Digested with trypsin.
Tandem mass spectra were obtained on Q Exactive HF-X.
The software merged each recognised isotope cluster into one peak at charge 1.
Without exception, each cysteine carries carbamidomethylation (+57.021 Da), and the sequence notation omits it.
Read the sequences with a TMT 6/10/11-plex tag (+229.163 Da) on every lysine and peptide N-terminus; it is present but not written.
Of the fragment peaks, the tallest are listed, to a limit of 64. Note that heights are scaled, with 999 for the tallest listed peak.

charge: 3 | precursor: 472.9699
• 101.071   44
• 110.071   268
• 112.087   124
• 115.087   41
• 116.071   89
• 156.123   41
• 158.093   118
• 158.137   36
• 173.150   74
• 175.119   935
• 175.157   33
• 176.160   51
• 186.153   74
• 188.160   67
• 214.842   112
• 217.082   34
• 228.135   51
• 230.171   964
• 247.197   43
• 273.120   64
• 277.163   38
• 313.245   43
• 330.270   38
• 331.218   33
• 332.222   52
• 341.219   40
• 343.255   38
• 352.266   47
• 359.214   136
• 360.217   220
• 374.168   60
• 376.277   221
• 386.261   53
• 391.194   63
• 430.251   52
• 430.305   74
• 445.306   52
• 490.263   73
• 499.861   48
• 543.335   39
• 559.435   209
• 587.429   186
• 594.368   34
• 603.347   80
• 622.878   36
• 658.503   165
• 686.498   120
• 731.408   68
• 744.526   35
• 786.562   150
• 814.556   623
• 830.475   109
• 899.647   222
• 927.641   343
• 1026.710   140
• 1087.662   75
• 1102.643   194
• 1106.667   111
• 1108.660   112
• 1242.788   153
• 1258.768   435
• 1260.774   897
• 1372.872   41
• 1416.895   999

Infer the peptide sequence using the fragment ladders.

The neutral mass calculated from the precursor m/z 472.9699 and charge 3+ is 1415.888 Da.

y ions read from the C-terminal end; the starting point is water plus a proton (19.018):
y1 175.119: +156.101 = R
y3 391.194: +216.075 = a gap (could be D + T, or E + S, in either order)
y4 490.263: +99.069 = V
y5 603.347: +113.084 = L/I
y6 731.408: +128.061 = Q
y7 830.475: +99.067 = V
Delta (MH+ - last y): 586.42 = K(+229.16) with the terminal +229.16

b series from the N-terminal end, starting value H+ (1.007):
b1 587.429: +586.422 = K(+229.16) with the terminal +229.16
b2 686.498: +99.069 = V
b3 814.556: +128.058 = Q
b4 927.641: +113.085 = L/I
b5 1026.710: +99.069 = V
b7 1242.788: +216.078 = a gap (could be D + T, or E + S, in either order)
Gap between the last b ion and the whole peptide (MH+, less water): 156.10 = R

Partial sequence: KVQLV<gap 216.078>R. I and L are not distinguished.

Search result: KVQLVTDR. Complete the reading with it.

216.078 = TD (calculated 216.075)
Peptide mass: 1415.887 Da (calculated).

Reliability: 99%
Assigned peaks:
1416.895	p
230.171	whole tag
175.119	y1
814.556	b3
927.641	b4
899.647	a4
559.435	a1
587.429	b1
658.503	a2
1242.788	b7
786.562	a3
1026.710	b5
112.087	R-NH3 immonium
686.498	b2
158.093	y1-NH3
830.475	y7
603.347	y5
490.263	y4
731.408	y6
273.120	y2-NH3
391.194	y3
374.168	y3-NH3
101.071	Q immonium
341.219	internal VQL